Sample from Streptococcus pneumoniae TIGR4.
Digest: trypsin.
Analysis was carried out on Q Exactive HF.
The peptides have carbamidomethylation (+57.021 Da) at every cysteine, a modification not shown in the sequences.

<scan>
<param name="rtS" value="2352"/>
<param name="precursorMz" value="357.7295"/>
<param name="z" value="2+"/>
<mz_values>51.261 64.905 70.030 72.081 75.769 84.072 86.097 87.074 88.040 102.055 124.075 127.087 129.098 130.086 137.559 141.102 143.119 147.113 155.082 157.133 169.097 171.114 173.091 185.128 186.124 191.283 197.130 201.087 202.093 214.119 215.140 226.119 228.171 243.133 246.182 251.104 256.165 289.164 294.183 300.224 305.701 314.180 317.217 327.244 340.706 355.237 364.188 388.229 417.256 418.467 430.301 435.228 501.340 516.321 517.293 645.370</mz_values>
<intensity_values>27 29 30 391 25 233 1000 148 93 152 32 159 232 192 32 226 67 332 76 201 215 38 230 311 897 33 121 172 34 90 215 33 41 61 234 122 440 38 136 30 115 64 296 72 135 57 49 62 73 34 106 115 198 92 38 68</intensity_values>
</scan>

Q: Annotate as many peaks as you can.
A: 147.113 = y1 +K, 246.182 = y2 +V, 317.217 = y3 +A, 430.301 = y4 +L, 501.340 = y5 +A, 214.119 = b2 +NV, 130.086 = y1-NH3, 228.171 = y2-H2O, 186.124 = a2, 143.119 = int VA-CO, 157.133 = int AL-CO, 171.114 = int VA, 185.128 = int AL, 256.165 = int ALA, 72.081 = V immonium, 86.097 = L/I immonium

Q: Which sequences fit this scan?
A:
#1 NVALAVK [0.95]